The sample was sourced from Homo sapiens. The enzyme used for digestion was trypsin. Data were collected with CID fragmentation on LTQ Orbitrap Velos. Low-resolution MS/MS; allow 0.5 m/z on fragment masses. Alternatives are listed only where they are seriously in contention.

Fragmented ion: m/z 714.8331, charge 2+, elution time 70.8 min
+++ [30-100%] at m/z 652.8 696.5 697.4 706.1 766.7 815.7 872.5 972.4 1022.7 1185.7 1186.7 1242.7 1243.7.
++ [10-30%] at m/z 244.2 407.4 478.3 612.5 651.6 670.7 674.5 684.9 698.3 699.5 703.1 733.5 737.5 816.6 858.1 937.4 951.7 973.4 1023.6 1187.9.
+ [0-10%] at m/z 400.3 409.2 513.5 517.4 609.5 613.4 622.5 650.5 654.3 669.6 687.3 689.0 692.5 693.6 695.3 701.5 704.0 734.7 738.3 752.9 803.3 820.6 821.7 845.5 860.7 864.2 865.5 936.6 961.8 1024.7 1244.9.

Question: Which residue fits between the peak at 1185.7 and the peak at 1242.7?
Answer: Peak-to-peak difference 57.0; matches glycine (G), residue mass 57.0.

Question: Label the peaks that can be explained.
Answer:
244.2  y3
407.4  y4
478.3  y5
513.5  b4
609.5  y6
696.5  y7
706.1  parent-H2O²⁺
733.5  b6
820.6  b7
1022.7  b9
1023.6  b9 isotope
1185.7  b10
1186.7  b10 isotope
1242.7  b11
1243.7  b11 isotope

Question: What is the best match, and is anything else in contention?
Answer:
#1 IHVYGYSMAYGPA, confident

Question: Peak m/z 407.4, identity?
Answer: What appears at m/z 407.4 is y4, namely the last 4 residues (YGPA), charge 1+.

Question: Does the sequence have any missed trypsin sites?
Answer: It has none.